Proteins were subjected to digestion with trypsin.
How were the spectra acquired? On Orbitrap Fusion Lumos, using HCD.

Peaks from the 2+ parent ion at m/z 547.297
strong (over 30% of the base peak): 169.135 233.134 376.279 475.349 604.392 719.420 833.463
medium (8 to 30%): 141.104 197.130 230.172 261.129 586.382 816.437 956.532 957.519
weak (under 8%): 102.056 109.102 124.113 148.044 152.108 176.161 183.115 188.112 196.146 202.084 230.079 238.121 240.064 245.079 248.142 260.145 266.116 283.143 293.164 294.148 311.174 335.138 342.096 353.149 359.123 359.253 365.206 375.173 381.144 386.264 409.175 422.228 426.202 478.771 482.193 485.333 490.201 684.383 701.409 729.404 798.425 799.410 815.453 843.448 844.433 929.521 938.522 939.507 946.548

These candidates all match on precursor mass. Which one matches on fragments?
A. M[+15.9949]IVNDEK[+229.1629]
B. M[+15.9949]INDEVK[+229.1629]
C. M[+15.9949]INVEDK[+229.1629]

Choice B, M[+15.9949]INDEVK[+229.1629]. For the b and y ions, the match counts are 4 for A, 9 for B and 6 for C.

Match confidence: confident
Fragment assignments:
  376.279 y1
  475.349 y2
  604.392 y3
  719.420 y4
  833.463 y5
  946.548 y6
  261.129 b2
  375.173 b3
  490.201 b4
  359.253 y1-NH3
  586.382 y3-H2O
  701.409 y4-H2O
  815.453 y5-H2O
  816.437 y5-NH3
  929.521 y6-NH3
  197.130 b2-CH4SO
  311.174 b3-CH4SO
  426.202 b4-CH4SO
  233.134 a2
  202.084 int. ND-CO
  230.079 int. ND
  245.079 int. DE
  359.123 int. NDE
  102.056 Imm-E
  230.172 cleaved tag